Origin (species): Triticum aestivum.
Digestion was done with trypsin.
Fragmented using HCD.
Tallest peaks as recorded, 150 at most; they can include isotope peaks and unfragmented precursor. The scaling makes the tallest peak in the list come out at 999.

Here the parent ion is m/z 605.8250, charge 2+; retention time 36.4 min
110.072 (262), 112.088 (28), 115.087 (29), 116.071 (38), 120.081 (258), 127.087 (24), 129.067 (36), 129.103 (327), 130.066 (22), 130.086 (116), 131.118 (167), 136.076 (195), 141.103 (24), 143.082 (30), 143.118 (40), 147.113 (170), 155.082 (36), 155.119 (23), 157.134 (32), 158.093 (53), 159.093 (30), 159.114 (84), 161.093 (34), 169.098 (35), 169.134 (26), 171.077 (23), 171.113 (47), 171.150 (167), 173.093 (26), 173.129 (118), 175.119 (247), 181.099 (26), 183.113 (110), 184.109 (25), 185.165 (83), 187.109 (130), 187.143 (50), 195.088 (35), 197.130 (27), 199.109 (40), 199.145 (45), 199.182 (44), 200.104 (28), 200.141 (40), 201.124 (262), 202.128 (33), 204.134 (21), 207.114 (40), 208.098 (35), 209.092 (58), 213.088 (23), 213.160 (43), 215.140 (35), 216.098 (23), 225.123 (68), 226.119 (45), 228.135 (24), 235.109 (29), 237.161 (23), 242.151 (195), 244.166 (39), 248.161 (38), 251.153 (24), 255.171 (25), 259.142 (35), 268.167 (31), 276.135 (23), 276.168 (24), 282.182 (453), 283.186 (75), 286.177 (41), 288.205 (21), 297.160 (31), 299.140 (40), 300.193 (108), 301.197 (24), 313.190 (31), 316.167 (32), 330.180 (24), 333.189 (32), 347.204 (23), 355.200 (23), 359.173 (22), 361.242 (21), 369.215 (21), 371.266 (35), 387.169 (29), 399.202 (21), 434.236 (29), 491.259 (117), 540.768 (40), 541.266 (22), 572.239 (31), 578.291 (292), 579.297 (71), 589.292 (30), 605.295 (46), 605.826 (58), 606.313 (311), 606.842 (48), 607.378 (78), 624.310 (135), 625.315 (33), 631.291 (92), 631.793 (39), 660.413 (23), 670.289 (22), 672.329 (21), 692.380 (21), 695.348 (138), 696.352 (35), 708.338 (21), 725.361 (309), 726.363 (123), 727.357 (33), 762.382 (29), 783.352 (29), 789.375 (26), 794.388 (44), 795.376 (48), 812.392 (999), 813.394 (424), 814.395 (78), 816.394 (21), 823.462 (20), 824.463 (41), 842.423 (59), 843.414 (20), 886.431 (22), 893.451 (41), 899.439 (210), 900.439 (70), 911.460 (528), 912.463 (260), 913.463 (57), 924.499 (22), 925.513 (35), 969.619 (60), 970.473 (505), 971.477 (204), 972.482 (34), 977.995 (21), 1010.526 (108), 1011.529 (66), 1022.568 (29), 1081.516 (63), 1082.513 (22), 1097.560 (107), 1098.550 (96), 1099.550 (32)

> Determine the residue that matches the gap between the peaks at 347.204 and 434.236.
It works out to 87.032, which fits serine (S) (residue mass 87.032).

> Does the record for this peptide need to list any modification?
No modifications to list.

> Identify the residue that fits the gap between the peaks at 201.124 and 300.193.
Observed 99.069, residue mass 99.068, matched to valine (V).

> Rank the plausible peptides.
LSVVSFSGSATR (0.99)

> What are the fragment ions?
175.12 y1 +R, 276.17 y2 +T, 347.20 y3 +A, 434.24 y4 +S, 491.26 y5 +G, 578.29 y6 +S, 725.36 y7 +F, 812.39 y8 +S, 911.46 y9 +V, 1010.53 y10 +V, 1097.56 y11 +S, 201.12 b2 +LS, 300.19 b3 +V, 158.09 y1-NH3, 259.14 y2-NH3, 330.18 y3-NH3, 708.34 y7-NH3, 794.39 y8-H2O, 893.45 y9-H2O, 540.77 y11-NH3²⁺, 183.11 b2-H2O, 282.18 b3-H2O, 173.13 a2, 605.83 precursor²⁺, 155.08 AT-H2O internal, 159.11 SV-CO internal, 169.10 SV-H2O internal, 171.15 VV-CO internal, 173.09 AT internal, 187.11 SV internal, 199.15 VV internal, 207.11 SF-CO internal, 216.10 GSA internal, 235.11 SF internal, 268.17 SVV-H2O internal, 286.18 SVV internal, 112.09 R-NH3 immonium, 120.08 F immonium, 202.13 b2 13C, 283.19 b3-H2O 13C, 301.20 b3 13C, 541.27 y11-NH3²⁺ 13C, 579.30 y6 13C, 726.36 y7 13C, 813.39 y8 13C, 814.40 y8 13C2, 912.46 y9 13C, 913.46 y9 13C2, 1011.53 y10 13C